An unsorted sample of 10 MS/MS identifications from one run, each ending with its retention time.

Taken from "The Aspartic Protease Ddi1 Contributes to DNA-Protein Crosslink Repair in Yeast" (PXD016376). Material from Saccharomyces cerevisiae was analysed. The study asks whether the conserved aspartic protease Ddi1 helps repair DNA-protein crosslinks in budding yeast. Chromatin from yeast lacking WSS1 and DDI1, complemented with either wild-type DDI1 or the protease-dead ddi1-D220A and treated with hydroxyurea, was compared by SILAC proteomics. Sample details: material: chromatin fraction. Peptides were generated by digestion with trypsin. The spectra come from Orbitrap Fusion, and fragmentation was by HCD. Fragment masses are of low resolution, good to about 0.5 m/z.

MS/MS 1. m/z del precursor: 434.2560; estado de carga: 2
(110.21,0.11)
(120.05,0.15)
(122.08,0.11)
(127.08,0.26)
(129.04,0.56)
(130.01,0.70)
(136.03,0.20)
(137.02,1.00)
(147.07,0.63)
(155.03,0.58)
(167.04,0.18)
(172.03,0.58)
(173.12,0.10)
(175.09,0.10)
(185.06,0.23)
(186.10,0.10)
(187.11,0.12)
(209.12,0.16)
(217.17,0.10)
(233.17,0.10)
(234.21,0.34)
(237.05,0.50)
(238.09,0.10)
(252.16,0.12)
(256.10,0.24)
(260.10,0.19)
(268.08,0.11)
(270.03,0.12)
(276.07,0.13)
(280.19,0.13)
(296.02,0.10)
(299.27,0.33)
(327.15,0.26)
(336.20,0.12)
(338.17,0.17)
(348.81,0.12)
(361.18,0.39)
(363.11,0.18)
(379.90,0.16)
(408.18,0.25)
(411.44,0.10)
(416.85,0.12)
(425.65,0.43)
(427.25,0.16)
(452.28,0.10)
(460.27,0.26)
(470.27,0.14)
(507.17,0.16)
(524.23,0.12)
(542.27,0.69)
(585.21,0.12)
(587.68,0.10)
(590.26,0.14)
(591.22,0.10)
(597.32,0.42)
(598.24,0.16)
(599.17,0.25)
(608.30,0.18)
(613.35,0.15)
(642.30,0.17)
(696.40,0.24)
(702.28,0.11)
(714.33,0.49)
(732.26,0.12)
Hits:
- GNVHVTLK (0.99)
Assignments: y1-18 (129.04), y1 (147.07), b2-17 (155.03), b2 (172.03), y2 (260.10), y5^2+ (299.27), y6^2+ (348.81), y3 (361.18), b4 (408.18), y4 (460.27), b5 (507.17), b6-18 (590.26), y5 (597.32), y5 M+1 (598.24), b6 (608.30), y6 (696.40)
tR = 12.3 min

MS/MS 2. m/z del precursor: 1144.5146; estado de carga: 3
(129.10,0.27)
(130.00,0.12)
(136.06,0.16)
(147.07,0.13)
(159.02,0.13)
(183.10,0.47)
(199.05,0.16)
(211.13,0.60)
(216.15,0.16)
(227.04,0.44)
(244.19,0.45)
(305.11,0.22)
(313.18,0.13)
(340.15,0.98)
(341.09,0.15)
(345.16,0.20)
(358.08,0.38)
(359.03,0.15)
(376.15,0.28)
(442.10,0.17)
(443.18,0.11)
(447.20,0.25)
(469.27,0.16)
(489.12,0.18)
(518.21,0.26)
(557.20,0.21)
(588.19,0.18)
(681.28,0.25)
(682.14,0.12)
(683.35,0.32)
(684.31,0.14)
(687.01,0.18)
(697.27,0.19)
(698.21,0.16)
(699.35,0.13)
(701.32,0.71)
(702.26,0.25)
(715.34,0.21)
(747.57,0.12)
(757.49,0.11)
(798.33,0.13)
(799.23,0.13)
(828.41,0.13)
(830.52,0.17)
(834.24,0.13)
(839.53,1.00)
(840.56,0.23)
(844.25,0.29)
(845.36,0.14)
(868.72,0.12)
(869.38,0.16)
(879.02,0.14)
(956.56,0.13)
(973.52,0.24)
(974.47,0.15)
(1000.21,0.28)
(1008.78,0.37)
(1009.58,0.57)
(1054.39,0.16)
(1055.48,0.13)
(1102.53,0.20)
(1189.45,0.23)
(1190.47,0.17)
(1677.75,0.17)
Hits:
- GWTDKLPTNEDGTPLEPEMMSEEYYAAASAK (0.99)
Assignments: y1-18 (129.10), immonium Y (136.06), y1 (147.07), immonium W (159.02), a2 (216.15), b2 (244.19), y3 (305.11), b3 (345.16), y4 (376.15), b4-18 (442.10), y5 (447.20), y6 (518.21), b5 (588.19), y7 (681.28), y7 M+1 (682.14), b6-18 (683.35), b6 (701.32), b6 M+1 (702.26), b7 (798.33), y15-18^2+ (830.52), y15^2+ (839.53), y8 (844.25), y8 M+1 (845.36), b16-17^2+ or b16-18^2+ (869.38), y9 (973.52), y9 M+1 (974.47), y18^2+ (1008.78), y10 (1102.53), y11 (1189.45), y11 M+1 (1190.47), y15 (1677.75)
tR = 62.4 min

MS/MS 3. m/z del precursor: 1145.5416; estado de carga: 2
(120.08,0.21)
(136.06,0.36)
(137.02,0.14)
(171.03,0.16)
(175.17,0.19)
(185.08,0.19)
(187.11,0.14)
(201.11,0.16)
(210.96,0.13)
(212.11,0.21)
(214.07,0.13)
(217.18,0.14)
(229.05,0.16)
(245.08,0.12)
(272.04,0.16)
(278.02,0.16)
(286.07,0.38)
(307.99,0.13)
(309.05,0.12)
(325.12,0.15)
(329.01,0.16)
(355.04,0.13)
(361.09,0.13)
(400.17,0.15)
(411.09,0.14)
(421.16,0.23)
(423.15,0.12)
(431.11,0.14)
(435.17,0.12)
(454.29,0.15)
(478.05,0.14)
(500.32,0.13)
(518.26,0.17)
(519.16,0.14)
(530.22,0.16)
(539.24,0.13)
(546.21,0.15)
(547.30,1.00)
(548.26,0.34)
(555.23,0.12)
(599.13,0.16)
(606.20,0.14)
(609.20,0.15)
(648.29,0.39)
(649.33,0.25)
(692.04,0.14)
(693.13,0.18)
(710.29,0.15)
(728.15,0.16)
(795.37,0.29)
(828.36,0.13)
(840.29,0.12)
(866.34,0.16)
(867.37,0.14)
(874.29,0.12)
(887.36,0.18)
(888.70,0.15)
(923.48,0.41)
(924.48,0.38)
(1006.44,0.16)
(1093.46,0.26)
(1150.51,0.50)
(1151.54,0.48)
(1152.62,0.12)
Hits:
- GLDYNFSDEVGGLGAFTPFQR (0.99)
Assignments: immonium F (120.08), immonium Y (136.06), b2 (171.03), y1 (175.17), b3 (286.07), a4 (421.16), b4-18 (431.11), y4-17 (530.22), b5-17 (546.21), y4 (547.30), y4 M+1 (548.26), y5 (648.29), b6 (710.29), y6 (795.37), y7 (866.34), y8 (923.48), y10 (1093.46), y11 (1150.51)
tR = 73.4 min

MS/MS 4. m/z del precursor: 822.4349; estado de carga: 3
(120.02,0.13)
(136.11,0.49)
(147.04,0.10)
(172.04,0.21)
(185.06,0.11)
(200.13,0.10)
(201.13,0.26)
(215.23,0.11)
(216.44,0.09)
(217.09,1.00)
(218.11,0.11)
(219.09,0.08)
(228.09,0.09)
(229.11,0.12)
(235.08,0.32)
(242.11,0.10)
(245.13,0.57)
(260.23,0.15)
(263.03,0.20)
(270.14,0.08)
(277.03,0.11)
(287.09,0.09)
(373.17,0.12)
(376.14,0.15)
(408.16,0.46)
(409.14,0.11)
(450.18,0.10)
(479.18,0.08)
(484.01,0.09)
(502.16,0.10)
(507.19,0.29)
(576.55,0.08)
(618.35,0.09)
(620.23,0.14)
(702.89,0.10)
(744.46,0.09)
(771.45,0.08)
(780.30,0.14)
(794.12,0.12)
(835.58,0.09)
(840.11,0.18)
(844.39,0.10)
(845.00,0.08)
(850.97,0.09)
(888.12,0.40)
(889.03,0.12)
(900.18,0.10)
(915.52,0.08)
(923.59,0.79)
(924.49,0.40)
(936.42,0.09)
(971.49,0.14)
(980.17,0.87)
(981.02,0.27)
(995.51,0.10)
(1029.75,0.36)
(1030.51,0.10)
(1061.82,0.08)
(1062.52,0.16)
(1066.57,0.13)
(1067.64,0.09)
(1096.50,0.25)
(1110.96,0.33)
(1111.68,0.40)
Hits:
- MIYVIASQQDLHAAQFFEILK (0.99)
Assignments: immonium F (120.02), immonium Y (136.11), y1 (147.04), a2 (217.09), b2 (245.13), y2 (260.23), y3 (373.17), b3 (408.16), b3 M+1 (409.14), y4 (502.16), b4 (507.19), b5 (620.23), b14^2+ or y13-18^2+ (771.45), y13^2+ (780.30), b15^2+ or y14-18^2+ (835.58), y14^2+ (844.39), y15^2+ (888.12), y16^2+ (923.59), y7 (924.49), y17^2+ (980.17), y8 (995.51), y18^2+ (1029.75), y9 (1066.57), y9 M+1 (1067.64), y19^2+ (1110.96)
tR = 68.8 min

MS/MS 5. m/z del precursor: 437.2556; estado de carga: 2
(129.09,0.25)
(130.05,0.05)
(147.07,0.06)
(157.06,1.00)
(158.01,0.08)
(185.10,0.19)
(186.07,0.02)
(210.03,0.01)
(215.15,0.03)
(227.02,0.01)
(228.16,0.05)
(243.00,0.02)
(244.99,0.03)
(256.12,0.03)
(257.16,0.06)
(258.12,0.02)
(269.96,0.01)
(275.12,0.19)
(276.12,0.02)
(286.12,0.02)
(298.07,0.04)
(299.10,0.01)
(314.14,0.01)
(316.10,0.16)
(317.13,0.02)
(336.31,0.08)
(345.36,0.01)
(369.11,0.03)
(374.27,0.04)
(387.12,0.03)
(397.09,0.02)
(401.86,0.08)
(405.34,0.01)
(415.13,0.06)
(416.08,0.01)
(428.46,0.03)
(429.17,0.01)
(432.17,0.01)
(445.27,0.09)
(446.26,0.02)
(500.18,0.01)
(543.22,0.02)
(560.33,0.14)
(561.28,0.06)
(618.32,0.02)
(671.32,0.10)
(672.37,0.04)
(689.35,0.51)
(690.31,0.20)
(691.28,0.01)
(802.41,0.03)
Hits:
- AIEDAVKK (0.99)
Assignments: y1-18 (129.09), y1 (147.07), a2 (157.06), b2 (185.10), y2-18 (257.16), y2 (275.12), y6-18^2+ (336.31), y3 (374.27), y7^2+ (401.86), b4 (429.17), y4 (445.27), y4 M+1 (446.26), b5 (500.18), y5-17 (543.22), y5 (560.33), y5 M+1 (561.28), y6-18 (671.32), y6 (689.35), y6 M+1 (690.31), y7 (802.41)
tR = 11.7 min

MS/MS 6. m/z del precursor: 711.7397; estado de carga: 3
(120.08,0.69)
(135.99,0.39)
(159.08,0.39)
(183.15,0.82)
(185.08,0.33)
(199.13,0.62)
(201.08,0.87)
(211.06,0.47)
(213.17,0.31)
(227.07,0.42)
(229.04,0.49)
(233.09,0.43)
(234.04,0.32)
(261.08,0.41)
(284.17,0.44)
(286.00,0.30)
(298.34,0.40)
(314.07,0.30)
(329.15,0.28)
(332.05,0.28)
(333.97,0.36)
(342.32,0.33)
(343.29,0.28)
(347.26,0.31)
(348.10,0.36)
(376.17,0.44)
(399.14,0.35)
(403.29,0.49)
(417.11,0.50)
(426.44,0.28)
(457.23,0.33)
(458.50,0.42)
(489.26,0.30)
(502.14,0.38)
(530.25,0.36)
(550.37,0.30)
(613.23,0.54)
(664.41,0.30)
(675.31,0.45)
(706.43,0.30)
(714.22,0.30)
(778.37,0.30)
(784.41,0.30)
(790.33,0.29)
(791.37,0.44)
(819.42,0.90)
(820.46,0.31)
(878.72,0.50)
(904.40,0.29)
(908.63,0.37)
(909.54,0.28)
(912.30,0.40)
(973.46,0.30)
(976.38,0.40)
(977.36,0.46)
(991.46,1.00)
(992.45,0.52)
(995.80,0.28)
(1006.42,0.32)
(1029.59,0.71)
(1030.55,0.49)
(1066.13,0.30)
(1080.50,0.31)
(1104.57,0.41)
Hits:
- KVDIYSLPLISTDVLEISK (0.99)
Assignments: immonium Y (135.99), y3-18 (329.15), y3 (347.26), b6 (706.43), b7 (819.42), b7 M+1 (820.46), y8 (904.40), y9-18 (973.46), y9 (991.46), y9 M+1 (992.45), b9 (1029.59), b9 M+1 (1030.55), y10 (1104.57)
tR = 69.6 min

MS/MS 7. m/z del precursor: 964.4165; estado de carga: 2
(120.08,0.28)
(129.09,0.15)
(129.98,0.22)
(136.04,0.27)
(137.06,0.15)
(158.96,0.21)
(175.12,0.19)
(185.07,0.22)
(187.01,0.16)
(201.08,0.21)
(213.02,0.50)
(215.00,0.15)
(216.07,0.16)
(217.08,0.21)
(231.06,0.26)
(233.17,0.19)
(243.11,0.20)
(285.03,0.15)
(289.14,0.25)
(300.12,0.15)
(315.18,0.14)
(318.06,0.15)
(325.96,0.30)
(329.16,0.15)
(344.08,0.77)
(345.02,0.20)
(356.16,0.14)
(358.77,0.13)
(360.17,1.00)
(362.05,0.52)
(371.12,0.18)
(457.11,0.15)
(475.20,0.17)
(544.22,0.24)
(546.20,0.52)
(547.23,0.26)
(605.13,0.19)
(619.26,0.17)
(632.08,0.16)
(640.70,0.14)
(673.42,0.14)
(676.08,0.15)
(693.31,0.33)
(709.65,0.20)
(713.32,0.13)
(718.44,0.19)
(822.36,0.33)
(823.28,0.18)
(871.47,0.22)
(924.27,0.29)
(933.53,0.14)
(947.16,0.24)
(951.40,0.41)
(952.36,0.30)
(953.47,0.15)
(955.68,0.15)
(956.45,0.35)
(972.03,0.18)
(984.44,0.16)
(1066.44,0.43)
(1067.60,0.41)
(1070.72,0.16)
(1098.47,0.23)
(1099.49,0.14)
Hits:
- ETMLSNWDEEFWANR (0.99)
Assignments: immonium F (120.08), immonium W (158.96), y1 (175.12), b2-18 (213.02), b2 (231.06), y2 (289.14), b3-18 (344.08), y3 (360.17), b3 (362.05), b4-18 (457.11), b4 (475.20), b5-18 (544.22), y4 (546.20), y5 (693.31), y6 (822.36), y6 M+1 (823.28), y7 (951.40), y7 M+1 (952.36), precursor-18^2+ (955.68), y8 (1066.44)
tR = 67.1 min

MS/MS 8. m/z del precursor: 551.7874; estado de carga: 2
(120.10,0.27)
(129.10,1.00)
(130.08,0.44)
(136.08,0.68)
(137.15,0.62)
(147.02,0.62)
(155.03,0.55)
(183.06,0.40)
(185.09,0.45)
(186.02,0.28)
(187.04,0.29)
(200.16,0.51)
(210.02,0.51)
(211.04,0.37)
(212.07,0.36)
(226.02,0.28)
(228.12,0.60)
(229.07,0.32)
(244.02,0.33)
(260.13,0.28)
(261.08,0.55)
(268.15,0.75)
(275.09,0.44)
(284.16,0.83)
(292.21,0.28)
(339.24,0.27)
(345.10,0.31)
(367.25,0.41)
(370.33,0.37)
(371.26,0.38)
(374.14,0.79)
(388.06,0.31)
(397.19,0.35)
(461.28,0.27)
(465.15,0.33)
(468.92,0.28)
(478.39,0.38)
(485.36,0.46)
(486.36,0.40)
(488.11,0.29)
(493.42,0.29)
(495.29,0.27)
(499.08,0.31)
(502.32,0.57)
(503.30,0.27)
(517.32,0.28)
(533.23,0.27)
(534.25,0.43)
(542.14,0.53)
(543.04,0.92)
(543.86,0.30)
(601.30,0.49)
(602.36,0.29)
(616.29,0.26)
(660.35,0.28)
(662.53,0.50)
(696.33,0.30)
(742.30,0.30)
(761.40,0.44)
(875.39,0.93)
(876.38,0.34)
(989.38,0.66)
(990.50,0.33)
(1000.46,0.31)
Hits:
- INNC[Carbamidomethyl]VQLNK (0.99)
Assignments: y1-18 (129.10), y1 (147.02), a2 (200.16), b2 (228.12), y2 (261.08), y3 (374.14), y8^2+ (495.29), y4 (502.32), precursor-18^2+ (543.04), y5 (601.30), y6 (761.40), y7 (875.39), y7 M+1 (876.38), y8 (989.38), y8 M+1 (990.50)
tR = 23.0 min

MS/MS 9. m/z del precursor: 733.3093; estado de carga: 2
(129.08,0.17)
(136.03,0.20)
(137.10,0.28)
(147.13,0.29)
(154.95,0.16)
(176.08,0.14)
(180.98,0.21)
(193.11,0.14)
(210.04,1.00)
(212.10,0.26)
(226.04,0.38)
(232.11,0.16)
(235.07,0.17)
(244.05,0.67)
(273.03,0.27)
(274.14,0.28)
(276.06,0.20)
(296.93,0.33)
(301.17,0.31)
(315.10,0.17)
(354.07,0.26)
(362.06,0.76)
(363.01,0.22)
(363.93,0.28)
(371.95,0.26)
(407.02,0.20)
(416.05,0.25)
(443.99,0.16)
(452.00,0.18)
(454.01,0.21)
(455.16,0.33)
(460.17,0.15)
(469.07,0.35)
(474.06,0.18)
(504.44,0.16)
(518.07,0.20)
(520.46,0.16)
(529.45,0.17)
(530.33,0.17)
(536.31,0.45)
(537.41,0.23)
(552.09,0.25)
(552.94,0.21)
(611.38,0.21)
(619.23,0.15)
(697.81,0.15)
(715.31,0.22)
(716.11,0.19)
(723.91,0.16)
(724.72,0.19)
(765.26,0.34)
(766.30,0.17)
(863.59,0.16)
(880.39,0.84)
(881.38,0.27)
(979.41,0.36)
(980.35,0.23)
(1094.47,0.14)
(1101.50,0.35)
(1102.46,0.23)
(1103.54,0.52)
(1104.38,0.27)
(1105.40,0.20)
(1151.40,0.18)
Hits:
- ENAGDVDTQEMEK (0.99)
Assignments: y1-18 (129.08), y1 (147.13), b2-18 (226.04), b2 (244.05), y2 (276.06), b3 (315.10), b4-18 (354.07), y3 (407.02), b5-18 (469.07), y4 (536.31), y6 (765.26), y6 M+1 (766.30), y7 (880.39), y7 M+1 (881.38), y8 (979.41), y8 M+1 (980.35), y9 (1094.47), y10 (1151.40)
tR = 26.1 min

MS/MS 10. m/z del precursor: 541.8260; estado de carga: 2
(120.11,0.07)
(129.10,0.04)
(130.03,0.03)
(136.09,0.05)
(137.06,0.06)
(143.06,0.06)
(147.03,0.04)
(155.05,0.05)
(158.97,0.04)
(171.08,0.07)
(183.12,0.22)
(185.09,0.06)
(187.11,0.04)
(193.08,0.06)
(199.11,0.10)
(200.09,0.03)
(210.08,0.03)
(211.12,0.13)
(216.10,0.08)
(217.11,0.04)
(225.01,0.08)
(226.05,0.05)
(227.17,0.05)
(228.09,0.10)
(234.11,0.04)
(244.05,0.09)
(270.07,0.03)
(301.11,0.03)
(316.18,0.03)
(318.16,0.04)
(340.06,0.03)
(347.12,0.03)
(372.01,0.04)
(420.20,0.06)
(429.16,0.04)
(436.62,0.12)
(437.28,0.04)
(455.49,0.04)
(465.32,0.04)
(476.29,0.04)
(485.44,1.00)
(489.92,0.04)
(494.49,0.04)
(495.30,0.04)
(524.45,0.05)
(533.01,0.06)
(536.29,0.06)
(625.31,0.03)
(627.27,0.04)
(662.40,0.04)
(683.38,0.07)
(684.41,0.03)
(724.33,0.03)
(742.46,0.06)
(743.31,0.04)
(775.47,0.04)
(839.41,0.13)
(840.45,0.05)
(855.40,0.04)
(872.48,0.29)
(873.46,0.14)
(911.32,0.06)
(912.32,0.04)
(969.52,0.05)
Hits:
- IPPIESVLSK (0.99)
Assignments: y1-18 (129.10), y1 (147.03), a2 (183.12), b2-18 (193.08), b2 (211.12), y2-18 (216.10), y2 (234.11), y3 (347.12), y8^2+ (436.62), y9^2+ (485.44), y6 (662.40), y7 (775.47), y8 (872.48), y8 M+1 (873.46), y9 (969.52)
tR = 48.8 min